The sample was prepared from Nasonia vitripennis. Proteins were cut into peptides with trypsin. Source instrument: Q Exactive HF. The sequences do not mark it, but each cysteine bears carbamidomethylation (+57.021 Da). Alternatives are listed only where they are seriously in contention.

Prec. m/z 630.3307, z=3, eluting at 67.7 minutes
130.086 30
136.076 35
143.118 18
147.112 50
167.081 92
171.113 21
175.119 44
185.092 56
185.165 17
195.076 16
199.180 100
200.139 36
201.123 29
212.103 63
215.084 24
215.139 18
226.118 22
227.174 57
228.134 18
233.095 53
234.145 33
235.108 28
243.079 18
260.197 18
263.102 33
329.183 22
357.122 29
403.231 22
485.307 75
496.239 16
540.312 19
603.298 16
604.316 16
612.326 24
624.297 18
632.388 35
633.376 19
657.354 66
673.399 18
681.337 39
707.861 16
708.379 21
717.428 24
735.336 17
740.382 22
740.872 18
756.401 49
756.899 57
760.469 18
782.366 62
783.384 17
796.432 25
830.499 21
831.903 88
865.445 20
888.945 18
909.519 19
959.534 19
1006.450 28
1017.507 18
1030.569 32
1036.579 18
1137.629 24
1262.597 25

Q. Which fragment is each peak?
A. 175.119 y1, 199.180 a2, 227.174 b2, 228.134 int VGA, 403.231 y3, 603.298 y10^2+, 612.326 b12-17^2+, 681.337 y12^2+, 782.366 y14^2+, 831.903 y15^2+, 1006.450 y8, 1262.597 y11

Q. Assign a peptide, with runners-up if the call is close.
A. LLVSDVGAKDELMDIDR
Confidence in the match: 0.99
Probably mixed in: EMNPNYTEFKFPQIK (3+), giving 147.112 y1, 260.197 y2, 485.307 y4, 760.469 y6, 1036.579 y8, 1137.629 y9